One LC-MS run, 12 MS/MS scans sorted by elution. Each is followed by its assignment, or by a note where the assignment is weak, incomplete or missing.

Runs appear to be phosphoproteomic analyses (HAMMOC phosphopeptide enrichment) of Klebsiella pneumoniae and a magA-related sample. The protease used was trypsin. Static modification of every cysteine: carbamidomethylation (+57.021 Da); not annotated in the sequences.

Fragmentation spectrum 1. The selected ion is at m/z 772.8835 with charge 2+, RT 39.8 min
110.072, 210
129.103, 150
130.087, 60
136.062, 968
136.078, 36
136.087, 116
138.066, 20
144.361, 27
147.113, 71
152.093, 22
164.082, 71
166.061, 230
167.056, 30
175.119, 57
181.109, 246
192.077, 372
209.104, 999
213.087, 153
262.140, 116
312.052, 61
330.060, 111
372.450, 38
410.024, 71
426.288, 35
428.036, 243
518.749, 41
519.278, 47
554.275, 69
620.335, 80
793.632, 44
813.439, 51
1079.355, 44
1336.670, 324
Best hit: AHPDVELYTASVDK
Confidence: fairly confident, 90%
Not ruled out: none
Peak annotations:
110.072, 210 imm H
129.103, 150 y1-H2O+
130.087, 60 y1-NH3+
136.062, 968 ?
136.078, 36 imm Y
136.087, 116 ?
138.066, 20 ?
144.361, 27 ?
147.113, 71 y1+
152.093, 22 ?
164.082, 71 ?
166.061, 230 ?
167.056, 30 ?
175.119, 57 ?
181.109, 246 a2+
192.077, 372 ?
209.104, 999 b2+
213.087, 153 int PD
262.140, 116 y2+
312.052, 61 ?
330.060, 111 ?
372.450, 38 ?
410.024, 71 ?
426.288, 35 ?
428.036, 243 ?
518.749, 41 ?
519.278, 47 y5+
554.275, 69 ?
620.335, 80 ?
793.632, 44 ?
813.439, 51 ?
1079.355, 44 ?
1336.670, 324 y12+

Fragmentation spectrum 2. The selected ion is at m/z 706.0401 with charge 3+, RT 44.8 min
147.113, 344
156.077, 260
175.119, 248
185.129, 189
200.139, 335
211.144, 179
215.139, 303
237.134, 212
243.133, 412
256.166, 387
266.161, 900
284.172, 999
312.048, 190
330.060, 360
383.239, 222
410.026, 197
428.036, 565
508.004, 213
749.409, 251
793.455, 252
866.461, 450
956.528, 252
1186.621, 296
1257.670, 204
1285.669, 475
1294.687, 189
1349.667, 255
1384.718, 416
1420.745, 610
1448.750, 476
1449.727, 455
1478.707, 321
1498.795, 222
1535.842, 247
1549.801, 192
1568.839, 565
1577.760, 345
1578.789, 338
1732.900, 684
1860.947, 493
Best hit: AAIEYAITNDRDSVTLVHK
Confidence: fairly confident, 90%
Not ruled out: none
Peak annotations:
147.113, 344 y1+
156.077, 260 ?
175.119, 248 ?
185.129, 189 ?
200.139, 335 ?
211.144, 179 ?
215.139, 303 ?
237.134, 212 ?
243.133, 412 ?
256.166, 387 b3+
266.161, 900 y2-H2O+
284.172, 999 y2+
312.048, 190 ?
330.060, 360 ?
383.239, 222 y3+
410.026, 197 ?
428.036, 565 ?
508.004, 213 ?
749.409, 251 y13++
793.455, 252 ?
866.461, 450 y15++
956.528, 252 ?
1186.621, 296 ?
1257.670, 204 ?
1285.669, 475 ?
1294.687, 189 ?
1349.667, 255 ?
1384.718, 416 y12+
1420.745, 610 ?
1448.750, 476 ?
1449.727, 455 ?
1478.707, 321 ?
1498.795, 222 ?
1535.842, 247 ?
1549.801, 192 ?
1568.839, 565 y14+
1577.760, 345 ?
1578.789, 338 ?
1732.900, 684 ?
1860.947, 493 y16+

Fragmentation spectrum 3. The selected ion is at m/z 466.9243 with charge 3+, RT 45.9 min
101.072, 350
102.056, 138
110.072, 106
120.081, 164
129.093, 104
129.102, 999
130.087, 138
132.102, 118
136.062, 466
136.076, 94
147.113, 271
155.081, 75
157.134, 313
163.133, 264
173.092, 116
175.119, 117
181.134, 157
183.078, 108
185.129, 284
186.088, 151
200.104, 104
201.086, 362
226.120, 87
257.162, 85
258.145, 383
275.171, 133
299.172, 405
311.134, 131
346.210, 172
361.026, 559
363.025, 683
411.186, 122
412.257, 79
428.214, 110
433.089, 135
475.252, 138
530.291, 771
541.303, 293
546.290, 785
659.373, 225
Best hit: IANLEAQLAEAQK
Confidence: confident, 99%
Not ruled out: none
Peak annotations:
101.072, 350 imm Q
102.056, 138 imm E
110.072, 106 ?
120.081, 164 ?
129.093, 104 ?
129.102, 999 y1-H2O+
130.087, 138 y1-NH3+
132.102, 118 ?
136.062, 466 ?
136.076, 94 ?
147.113, 271 y1+
155.081, 75 ?
157.134, 313 a2+
163.133, 264 ?
173.092, 116 ?
175.119, 117 ?
181.134, 157 ?
183.078, 108 ?
185.129, 284 b2+
186.088, 151 ?
200.104, 104 ?
201.086, 362 ?
226.120, 87 ?
257.162, 85 y2-H2O+
258.145, 383 y2-NH3+
275.171, 133 y2+
299.172, 405 b3+
311.134, 131 ?
346.210, 172 y3+
361.026, 559 ?
363.025, 683 ?
411.186, 122 ?
412.257, 79 b4+
428.214, 110 int ANLE
433.089, 135 ?
475.252, 138 y4+
530.291, 771 ?
541.303, 293 b5+
546.290, 785 y5+
659.373, 225 y6+

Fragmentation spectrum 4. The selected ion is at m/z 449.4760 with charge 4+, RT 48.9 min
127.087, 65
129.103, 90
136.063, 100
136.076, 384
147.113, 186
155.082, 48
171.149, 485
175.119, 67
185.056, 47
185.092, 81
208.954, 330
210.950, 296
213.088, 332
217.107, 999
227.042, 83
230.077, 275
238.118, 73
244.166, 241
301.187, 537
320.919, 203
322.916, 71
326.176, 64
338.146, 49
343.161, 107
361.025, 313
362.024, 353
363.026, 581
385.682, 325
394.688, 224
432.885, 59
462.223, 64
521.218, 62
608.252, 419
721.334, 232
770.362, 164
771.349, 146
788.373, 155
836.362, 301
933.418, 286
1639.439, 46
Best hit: EAHALEHYLPDAFGPK
Confidence: fairly confident, 90%
Not ruled out: none
Peak annotations:
127.087, 65 ?
129.103, 90 y1-H2O+
136.063, 100 ?
136.076, 384 imm Y
147.113, 186 y1+
155.082, 48 ?
171.149, 485 ?
175.119, 67 ?
185.056, 47 ?
185.092, 81 ?
208.954, 330 ?
210.950, 296 ?
213.088, 332 ?
217.107, 999 ?
227.042, 83 ?
230.077, 275 ?
238.118, 73 ?
244.166, 241 y2+
301.187, 537 y3+
320.919, 203 ?
322.916, 71 ?
326.176, 64 ?
338.146, 49 b3+
343.161, 107 ?
361.025, 313 ?
362.024, 353 ?
363.026, 581 ?
385.682, 325 b7-H2O++
394.688, 224 b7++
432.885, 59 ?
462.223, 64 ?
521.218, 62 ?
608.252, 419 ?
721.334, 232 ?
770.362, 164 b7-H2O+
771.349, 146 ?
788.373, 155 b7+
836.362, 301 ?
933.418, 286 b8-H2O+
1639.439, 46 ?

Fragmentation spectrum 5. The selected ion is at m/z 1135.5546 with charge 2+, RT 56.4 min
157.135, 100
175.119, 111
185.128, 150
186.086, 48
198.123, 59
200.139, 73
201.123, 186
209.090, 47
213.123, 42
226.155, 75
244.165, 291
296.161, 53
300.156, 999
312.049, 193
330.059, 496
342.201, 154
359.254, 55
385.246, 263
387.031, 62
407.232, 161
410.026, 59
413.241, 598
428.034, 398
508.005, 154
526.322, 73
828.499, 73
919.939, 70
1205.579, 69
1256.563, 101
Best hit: ALDIIVTCQGGDYTNEIYPK
Confidence: fairly confident, 90%
Not ruled out: none
Peak annotations:
157.135, 100 a2+
175.119, 111 ?
185.128, 150 b2+
186.086, 48 int QG
198.123, 59 ?
200.139, 73 ?
201.123, 186 int VT
209.090, 47 ?
213.123, 42 ?
226.155, 75 y2-H2O+
244.165, 291 y2+
296.161, 53 ?
300.156, 999 b3+
312.049, 193 ?
330.059, 496 ?
342.201, 154 int LDI
359.254, 55 ?
385.246, 263 a4+
387.031, 62 ?
407.232, 161 y3+
410.026, 59 ?
413.241, 598 b4+
428.034, 398 ?
508.005, 154 ?
526.322, 73 b5+
828.499, 73 ?
919.939, 70 ?
1205.579, 69 ?
1256.563, 101 y11+

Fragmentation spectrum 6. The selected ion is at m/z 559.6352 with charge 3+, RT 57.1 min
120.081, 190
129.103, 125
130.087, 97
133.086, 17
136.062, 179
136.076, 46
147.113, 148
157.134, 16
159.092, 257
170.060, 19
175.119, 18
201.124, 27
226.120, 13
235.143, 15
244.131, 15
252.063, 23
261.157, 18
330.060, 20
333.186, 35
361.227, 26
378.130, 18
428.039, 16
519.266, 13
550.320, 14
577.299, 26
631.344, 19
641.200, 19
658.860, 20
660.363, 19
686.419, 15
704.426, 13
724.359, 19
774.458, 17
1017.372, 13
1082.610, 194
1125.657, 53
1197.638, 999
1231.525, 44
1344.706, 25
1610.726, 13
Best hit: RRPPITVFDDFWK
Confidence: fairly confident, 90%
Not ruled out: none
Peak annotations:
120.081, 190 imm F
129.103, 125 y1-H2O+
130.087, 97 y1-NH3+
133.086, 17 ?
136.062, 179 ?
136.076, 46 ?
147.113, 148 y1+
157.134, 16 ?
159.092, 257 imm W
170.060, 19 ?
175.119, 18 ?
201.124, 27 int TV
226.120, 13 ?
235.143, 15 ?
244.131, 15 ?
252.063, 23 ?
261.157, 18 ?
330.060, 20 ?
333.186, 35 ?
361.227, 26 b6++
378.130, 18 int FDD
428.039, 16 ?
519.266, 13 ?
550.320, 14 ?
577.299, 26 ?
631.344, 19 ?
641.200, 19 ?
658.860, 20 ?
660.363, 19 ?
686.419, 15 ?
704.426, 13 b6-NH3+
724.359, 19 ?
774.458, 17 ?
1017.372, 13 ?
1082.610, 194 b9+
1125.657, 53 ?
1197.638, 999 b10+
1231.525, 44 ?
1344.706, 25 b11+
1610.726, 13 ?

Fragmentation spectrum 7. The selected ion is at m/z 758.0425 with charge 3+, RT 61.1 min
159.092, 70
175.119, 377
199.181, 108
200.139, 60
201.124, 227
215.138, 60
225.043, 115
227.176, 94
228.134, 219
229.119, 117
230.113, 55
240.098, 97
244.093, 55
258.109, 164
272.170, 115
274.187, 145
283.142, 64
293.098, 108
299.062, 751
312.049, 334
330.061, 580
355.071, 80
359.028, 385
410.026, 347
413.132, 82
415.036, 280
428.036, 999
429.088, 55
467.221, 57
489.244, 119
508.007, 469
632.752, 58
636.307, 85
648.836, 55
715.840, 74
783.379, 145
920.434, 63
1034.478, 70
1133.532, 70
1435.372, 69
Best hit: QELNLLNAQDVNHFFANER
Confidence: fairly confident, 90%
Not ruled out: none
Peak annotations:
159.092, 70 ?
175.119, 377 y1+
199.181, 108 ?
200.139, 60 ?
201.124, 227 ?
215.138, 60 ?
225.043, 115 ?
227.176, 94 ?
228.134, 219 ?
229.119, 117 ?
230.113, 55 a2+
240.098, 97 b2-H2O+
244.093, 55 ?
258.109, 164 b2+
272.170, 115 ?
274.187, 145 ?
283.142, 64 ?
293.098, 108 ?
299.062, 751 ?
312.049, 334 ?
330.061, 580 ?
355.071, 80 ?
359.028, 385 ?
410.026, 347 ?
413.132, 82 ?
415.036, 280 ?
428.036, 999 ?
429.088, 55 ?
467.221, 57 b4-H2O+
489.244, 119 y4+
508.007, 469 ?
632.752, 58 ?
636.307, 85 y5+
648.836, 55 ?
715.840, 74 ?
783.379, 145 y6+
920.434, 63 y7+
1034.478, 70 y8+
1133.532, 70 y9+
1435.372, 69 ?

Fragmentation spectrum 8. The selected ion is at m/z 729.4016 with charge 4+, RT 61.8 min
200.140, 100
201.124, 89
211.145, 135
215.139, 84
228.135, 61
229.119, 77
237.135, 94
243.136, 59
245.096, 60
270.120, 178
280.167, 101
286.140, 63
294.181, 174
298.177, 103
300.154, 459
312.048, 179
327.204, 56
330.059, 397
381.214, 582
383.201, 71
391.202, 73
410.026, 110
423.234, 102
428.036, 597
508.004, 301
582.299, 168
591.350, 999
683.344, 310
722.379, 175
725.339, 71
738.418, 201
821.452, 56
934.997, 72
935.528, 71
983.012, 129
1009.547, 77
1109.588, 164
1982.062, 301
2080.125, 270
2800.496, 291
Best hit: IGELVSVHVIPRPHGDLEEVFPISFK
Confidence: tentative, 60%
Not ruled out: something unlisted - tentative, 40%
Peak annotations:
200.140, 100 ?
201.124, 89 ?
211.145, 135 ?
215.139, 84 ?
228.135, 61 ?
229.119, 77 ?
237.135, 94 ?
243.136, 59 ?
245.096, 60 ?
270.120, 178 ?
280.167, 101 int PIS-H2O
286.140, 63 int GDL
294.181, 174 y2+
298.177, 103 int PIS
300.154, 459 b3+
312.048, 179 ?
327.204, 56 ?
330.059, 397 ?
381.214, 582 y3+
383.201, 71 ?
391.202, 73 ?
410.026, 110 ?
423.234, 102 int VSVH
428.036, 597 ?
508.004, 301 ?
582.299, 168 ?
591.350, 999 y5+
683.344, 310 ?
722.379, 175 ?
725.339, 71 ?
738.418, 201 y6+
821.452, 56 ?
934.997, 72 ?
935.528, 71 ?
983.012, 129 ?
1009.547, 77 ?
1109.588, 164 ?
1982.062, 301 ?
2080.125, 270 y18+
2800.496, 291 ?

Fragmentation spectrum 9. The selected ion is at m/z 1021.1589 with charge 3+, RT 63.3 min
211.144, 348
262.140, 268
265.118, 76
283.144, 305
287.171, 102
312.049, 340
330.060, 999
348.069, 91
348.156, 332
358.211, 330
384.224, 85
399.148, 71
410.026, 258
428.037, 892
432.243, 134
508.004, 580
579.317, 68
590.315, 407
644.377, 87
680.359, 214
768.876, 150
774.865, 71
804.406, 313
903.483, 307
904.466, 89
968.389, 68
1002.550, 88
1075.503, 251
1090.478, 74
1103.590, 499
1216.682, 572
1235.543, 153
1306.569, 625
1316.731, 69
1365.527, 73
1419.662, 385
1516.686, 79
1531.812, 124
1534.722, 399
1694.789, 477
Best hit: TGKPIFYTSADSVFQIACHEETFGLDK
Confidence: fairly confident, 90%
Not ruled out: none
Peak annotations:
211.144, 348 ?
262.140, 268 y2+
265.118, 76 ?
283.144, 305 ?
287.171, 102 b3+
312.049, 340 ?
330.060, 999 ?
348.069, 91 ?
348.156, 332 ?
358.211, 330 int PIF
384.224, 85 b4+
399.148, 71 ?
410.026, 258 ?
428.037, 892 ?
432.243, 134 y4+
508.004, 580 ?
579.317, 68 y5+
590.315, 407 ?
644.377, 87 b6+
680.359, 214 y6+
768.876, 150 ?
774.865, 71 ?
804.406, 313 ?
903.483, 307 ?
904.466, 89 ?
968.389, 68 ?
1002.550, 88 ?
1075.503, 251 y9+
1090.478, 74 ?
1103.590, 499 ?
1216.682, 572 ?
1235.543, 153 y10+
1306.569, 625 y11+
1316.731, 69 ?
1365.527, 73 ?
1419.662, 385 y12+
1516.686, 79 ?
1531.812, 124 ?
1534.722, 399 ?
1694.789, 477 y14+
Probable second peptide in the scan: AEFYSEVLTVVVDGKEEK, charge 2, m/z 1021.52; its peaks: b3+ 348.156, y5+ 590.315, y7+ 804.406, y8+ 903.483, y9+ 1002.550, y10+ 1103.590, y11+ 1216.682, y14+ 1531.812

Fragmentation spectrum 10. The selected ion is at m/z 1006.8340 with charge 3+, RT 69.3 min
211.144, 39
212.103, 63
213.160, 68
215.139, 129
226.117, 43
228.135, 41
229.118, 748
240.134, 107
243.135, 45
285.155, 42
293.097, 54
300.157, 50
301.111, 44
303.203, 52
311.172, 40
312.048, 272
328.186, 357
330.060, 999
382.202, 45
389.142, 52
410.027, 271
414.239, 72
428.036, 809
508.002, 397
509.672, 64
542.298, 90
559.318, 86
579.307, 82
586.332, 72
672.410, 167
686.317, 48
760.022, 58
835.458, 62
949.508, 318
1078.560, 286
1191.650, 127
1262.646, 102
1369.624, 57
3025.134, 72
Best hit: DLVIFNSNDNPVAQNDAIENYIQQGVK
Confidence: fairly confident, 90%
Not ruled out: none
Peak annotations:
211.144, 39 ?
212.103, 63 ?
213.160, 68 ?
215.139, 129 ?
226.117, 43 ?
228.135, 41 ?
229.118, 748 b2+
240.134, 107 ?
243.135, 45 ?
285.155, 42 int QGV
293.097, 54 ?
300.157, 50 int DAI
301.111, 44 ?
303.203, 52 y3+
311.172, 40 int NPV
312.048, 272 ?
328.186, 357 b3+
330.060, 999 ?
382.202, 45 ?
389.142, 52 ?
410.027, 271 ?
414.239, 72 y4-NH3+
428.036, 809 ?
508.002, 397 ?
509.672, 64 ?
542.298, 90 y5-NH3+
559.318, 86 y5+
579.307, 82 ?
586.332, 72 ?
672.410, 167 y6+
686.317, 48 ?
760.022, 58 ?
835.458, 62 y7+
949.508, 318 y8+
1078.560, 286 y9+
1191.650, 127 y10+
1262.646, 102 ?
1369.624, 57 ?
3025.134, 72 ?

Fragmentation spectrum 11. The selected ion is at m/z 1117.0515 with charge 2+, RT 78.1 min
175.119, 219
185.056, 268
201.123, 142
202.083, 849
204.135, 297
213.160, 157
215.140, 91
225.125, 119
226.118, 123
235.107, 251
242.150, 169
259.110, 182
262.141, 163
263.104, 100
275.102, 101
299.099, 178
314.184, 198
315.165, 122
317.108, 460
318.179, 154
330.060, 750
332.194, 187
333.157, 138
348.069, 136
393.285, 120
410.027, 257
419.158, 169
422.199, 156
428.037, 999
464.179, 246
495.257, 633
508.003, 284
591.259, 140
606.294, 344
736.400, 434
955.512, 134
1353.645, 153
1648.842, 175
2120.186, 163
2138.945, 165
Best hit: NSDFFGLVDGLNFALQYQGK
Confidence: fairly confident, 90%
Not ruled out: none
Peak annotations:
175.119, 219 ?
185.056, 268 b2-NH3+
201.123, 142 ?
202.083, 849 b2+
204.135, 297 y2+
213.160, 157 ?
215.140, 91 ?
225.125, 119 ?
226.118, 123 ?
235.107, 251 ?
242.150, 169 ?
259.110, 182 ?
262.141, 163 ?
263.104, 100 ?
275.102, 101 ?
299.099, 178 b3-H2O+
314.184, 198 y3-H2O+
315.165, 122 y3-NH3+
317.108, 460 b3+
318.179, 154 int FGL
330.060, 750 ?
332.194, 187 y3+
333.157, 138 int NFA
348.069, 136 ?
393.285, 120 ?
410.027, 257 ?
419.158, 169 ?
422.199, 156 ?
428.037, 999 ?
464.179, 246 b4+
495.257, 633 y4+
508.003, 284 ?
591.259, 140 ?
606.294, 344 y5-NH3+
736.400, 434 y6+
955.512, 134 ?
1353.645, 153 ?
1648.842, 175 ?
2120.186, 163 ?
2138.945, 165 ?

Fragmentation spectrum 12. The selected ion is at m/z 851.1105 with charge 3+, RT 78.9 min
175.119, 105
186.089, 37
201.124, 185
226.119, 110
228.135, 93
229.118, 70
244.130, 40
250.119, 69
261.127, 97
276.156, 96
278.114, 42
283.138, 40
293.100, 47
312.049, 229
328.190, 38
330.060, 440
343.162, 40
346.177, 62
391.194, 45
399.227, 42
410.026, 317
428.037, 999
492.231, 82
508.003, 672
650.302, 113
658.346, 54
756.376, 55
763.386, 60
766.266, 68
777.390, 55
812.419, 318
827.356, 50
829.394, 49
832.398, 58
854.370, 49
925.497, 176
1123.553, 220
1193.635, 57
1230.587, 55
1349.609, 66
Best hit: LGVENDIALLNYLSSVSLSATDKE
Confidence: fairly confident, 90%
Not ruled out: none
Peak annotations:
175.119, 105 ?
186.089, 37 ?
201.124, 185 ?
226.119, 110 ?
228.135, 93 ?
229.118, 70 ?
244.130, 40 ?
250.119, 69 ?
261.127, 97 ?
276.156, 96 y2+
278.114, 42 ?
283.138, 40 ?
293.100, 47 ?
312.049, 229 ?
328.190, 38 ?
330.060, 440 ?
343.162, 40 int VEN
346.177, 62 ?
391.194, 45 ?
399.227, 42 b4+
410.026, 317 ?
428.037, 999 ?
492.231, 82 y4+
508.003, 672 ?
650.302, 113 y6+
658.346, 54 ?
756.376, 55 ?
763.386, 60 y7+
766.266, 68 ?
777.390, 55 ?
812.419, 318 b8+
827.356, 50 ?
829.394, 49 ?
832.398, 58 ?
854.370, 49 ?
925.497, 176 b9+
1123.553, 220 y11+
1193.635, 57 b23-H2O++
1230.587, 55 ?
1349.609, 66 ?